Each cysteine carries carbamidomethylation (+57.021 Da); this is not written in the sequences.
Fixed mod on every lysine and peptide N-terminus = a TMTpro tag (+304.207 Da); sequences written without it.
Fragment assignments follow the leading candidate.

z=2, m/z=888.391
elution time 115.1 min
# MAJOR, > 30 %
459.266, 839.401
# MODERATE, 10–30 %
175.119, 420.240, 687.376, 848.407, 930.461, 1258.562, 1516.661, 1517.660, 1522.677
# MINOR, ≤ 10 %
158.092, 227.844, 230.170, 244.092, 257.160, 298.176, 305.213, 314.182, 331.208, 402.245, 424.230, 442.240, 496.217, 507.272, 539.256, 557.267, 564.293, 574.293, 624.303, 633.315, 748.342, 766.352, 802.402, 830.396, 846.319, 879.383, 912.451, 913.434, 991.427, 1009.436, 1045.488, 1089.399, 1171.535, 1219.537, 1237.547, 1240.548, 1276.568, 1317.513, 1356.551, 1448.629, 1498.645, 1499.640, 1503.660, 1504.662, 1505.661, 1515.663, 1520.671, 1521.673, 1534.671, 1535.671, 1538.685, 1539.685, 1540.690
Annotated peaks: 175.119 [y1 +R] | 331.208 [y3 +GV] | 402.245 [y4 +A] | 459.266 [y5 +G] | 574.293 [y6 +D] | 687.376 [y7 +L] | 802.402 [y8 +D] | 930.461 [y9 +Q] | 1045.488 [y10 +D] | 1356.551 [y13 +SGS[Phospho]] | 420.240 [b1 +D] | 507.272 [b2 +S] | 564.293 [b3 +G] | 846.319 [b5 +S[Phospho]D] | 1089.399 [b7 +QD] | 1317.513 [b9 +LD] | 158.092 [y1-NH3] | 257.160 [y2-NH3] | 314.182 [y3-NH3] | 442.240 [y5-NH3] | 557.267 [y6-NH3] | 912.451 [y9-H2O] | 913.434 [y9-NH3] | 1171.535 [y12-H3PO4] | 1258.562 [y13-H3PO4] | 633.315 [b4-H3PO4] | 748.342 [b5-H3PO4] | 991.427 [b7-H3PO4] | 1219.537 [b9-H3PO4] | 1276.568 [b10-H3PO4] | 839.401 [prec-H3PO4++] | 879.383 [prec-H2O++] | 244.092 [int. DQ] | 305.213 [whole tag]
Peptide: DSGS[Phospho]DQDLDGAGVR (99%)
Modifications: phosphorylation on S4
Formula: C61[13C]7H112N19[15N]2O32P
Monoisotopic mass: 1774.7695 Da
Bonds covered: 12 of 13
From protein: Zinc finger CCCH domain-containing protein 18 (ZC3H18, Q86VM9)
Position in protein: 31-44
Neutral mass: 1774.767 Da

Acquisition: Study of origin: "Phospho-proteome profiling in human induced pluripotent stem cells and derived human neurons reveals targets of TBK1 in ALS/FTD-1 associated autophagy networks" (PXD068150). Species of origin: Homo sapiens. Experimental condition: method: TMTpro 18-plex, Orbitrap HCD MS2. Protease for the digest: trypsin. MS/MS fragmentation: HCD.